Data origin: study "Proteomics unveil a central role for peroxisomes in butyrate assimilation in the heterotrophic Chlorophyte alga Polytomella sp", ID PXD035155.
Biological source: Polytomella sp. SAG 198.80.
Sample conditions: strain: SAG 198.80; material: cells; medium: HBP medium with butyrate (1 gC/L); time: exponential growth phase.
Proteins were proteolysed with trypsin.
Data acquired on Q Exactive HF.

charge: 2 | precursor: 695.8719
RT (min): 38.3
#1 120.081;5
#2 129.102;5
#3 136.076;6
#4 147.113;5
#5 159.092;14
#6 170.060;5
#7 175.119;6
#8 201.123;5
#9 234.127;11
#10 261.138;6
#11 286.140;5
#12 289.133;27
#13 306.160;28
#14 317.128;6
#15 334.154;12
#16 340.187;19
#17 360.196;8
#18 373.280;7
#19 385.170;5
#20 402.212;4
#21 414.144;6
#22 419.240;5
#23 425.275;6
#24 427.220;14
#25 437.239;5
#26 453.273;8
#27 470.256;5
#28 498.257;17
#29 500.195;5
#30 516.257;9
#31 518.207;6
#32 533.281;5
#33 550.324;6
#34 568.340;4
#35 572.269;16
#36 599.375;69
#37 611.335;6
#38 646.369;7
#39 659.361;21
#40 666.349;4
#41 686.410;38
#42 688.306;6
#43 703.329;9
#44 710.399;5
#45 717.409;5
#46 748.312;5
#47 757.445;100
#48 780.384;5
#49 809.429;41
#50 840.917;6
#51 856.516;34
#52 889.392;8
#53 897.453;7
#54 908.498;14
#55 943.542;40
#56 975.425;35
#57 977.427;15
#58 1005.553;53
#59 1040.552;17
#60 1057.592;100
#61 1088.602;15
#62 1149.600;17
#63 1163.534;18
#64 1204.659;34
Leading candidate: WFNSVASPELIK
Est. probability: 99%
Calculated mass: 1389.7293 Da; Error: -0.0 ppm; Matched intensity: 54%; Cleavages seen: 9 of 11; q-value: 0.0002; Protein: Oxysterol-binding protein (PPAR00522_LOCUS22186, A0A7S0VRR3); Location: 394-405; Observed mass: 1389.729 Da
Matched peaks: y7+ 757.445; y10+ 1057.592; y5+ 599.375; y9+ 943.542; y6+ 686.410; y11+ 1204.659; y8+ 856.516; a2+ 306.160; int(PEL) 340.187; y10-NH3+ 1040.552; immonium W 159.092; int(SPEL) 427.220; b2+ 334.154; int(PELI) 453.273; y3+ 373.280; b6-NH3+ 688.306; b4-NH3+ 518.207; y1+ 147.113; y1-H2O+ 129.102; immonium F 120.081; int(ASPE) 385.170